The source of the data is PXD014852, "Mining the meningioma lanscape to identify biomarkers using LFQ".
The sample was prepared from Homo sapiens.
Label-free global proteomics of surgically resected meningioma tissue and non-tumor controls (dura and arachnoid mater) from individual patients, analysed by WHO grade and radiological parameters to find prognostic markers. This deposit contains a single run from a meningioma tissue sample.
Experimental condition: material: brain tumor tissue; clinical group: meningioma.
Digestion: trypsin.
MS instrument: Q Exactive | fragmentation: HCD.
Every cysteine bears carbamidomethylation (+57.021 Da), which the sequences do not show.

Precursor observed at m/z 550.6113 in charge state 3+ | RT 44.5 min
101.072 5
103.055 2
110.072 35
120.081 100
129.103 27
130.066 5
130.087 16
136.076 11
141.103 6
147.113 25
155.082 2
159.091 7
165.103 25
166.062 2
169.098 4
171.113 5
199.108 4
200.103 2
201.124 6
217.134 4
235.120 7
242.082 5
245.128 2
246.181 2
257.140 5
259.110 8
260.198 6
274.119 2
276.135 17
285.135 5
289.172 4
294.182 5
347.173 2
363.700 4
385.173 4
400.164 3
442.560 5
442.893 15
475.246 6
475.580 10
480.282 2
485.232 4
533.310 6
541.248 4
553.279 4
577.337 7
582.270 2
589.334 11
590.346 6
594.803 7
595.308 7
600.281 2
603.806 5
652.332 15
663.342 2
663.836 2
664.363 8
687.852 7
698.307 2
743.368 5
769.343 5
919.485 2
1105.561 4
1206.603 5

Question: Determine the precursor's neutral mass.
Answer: Neutral mass = 3 × (m/z − 1.00728) = 1648.812 Da.

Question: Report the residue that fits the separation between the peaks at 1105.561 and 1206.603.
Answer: The gap amounts to 101.042; the matching residue is threonine (T) at residue mass 101.048.

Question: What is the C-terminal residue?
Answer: Lysine, i.e. K.

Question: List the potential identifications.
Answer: FQAPTGEEKESWIK, probability 99%

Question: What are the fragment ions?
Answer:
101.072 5 imm. Q
103.055 2 unassigned
110.072 35 unassigned
120.081 100 imm. F
129.103 27 y1-18
130.066 5 unassigned
130.087 16 y1-17
136.076 11 unassigned
141.103 6 int AP-28
147.113 25 y1
155.082 2 unassigned
159.091 7 imm. W
165.103 25 unassigned
166.062 2 unassigned
169.098 4 int AP
171.113 5 int PT-28
199.108 4 int PT
200.103 2 int QA
201.124 6 unassigned
217.134 4 unassigned
235.120 7 unassigned
242.082 5 unassigned
245.128 2 unassigned
246.181 2 unassigned
257.140 5 unassigned
259.110 8 b2-17
260.198 6 y2
274.119 2 int SW
276.135 17 b2
285.135 5 unassigned
289.172 4 unassigned
294.182 5 unassigned
347.173 2 b3
363.700 4 unassigned
385.173 4 int PTGE
400.164 3 unassigned
442.560 5 unassigned
442.893 15 unassigned
475.246 6 unassigned
475.580 10 unassigned
480.282 2 unassigned
485.232 4 unassigned
533.310 6 y4
541.248 4 unassigned
553.279 4 y9^2+
577.337 7 unassigned
582.270 2 unassigned
589.334 11 unassigned
590.346 6 unassigned
594.803 7 y10-18^2+
595.308 7 y10-18^2+ isotope
600.281 2 unassigned
603.806 5 y10^2+
652.332 15 y11^2+
663.342 2 unassigned
663.836 2 unassigned
664.363 8 unassigned
687.852 7 y12^2+
698.307 2 unassigned
743.368 5 unassigned
769.343 5 unassigned
919.485 2 y7
1105.561 4 y9
1206.603 5 y10

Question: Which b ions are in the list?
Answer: b2 and b3.

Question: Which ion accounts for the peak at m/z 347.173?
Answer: Ion b3 is the peak at m/z 347.173: the first 3 residues (FQA), charge 1+.

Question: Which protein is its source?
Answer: Pleckstrin homology domain-containing family O member 2 (PLEKHO2, Q8TD55), residues 99 to 112.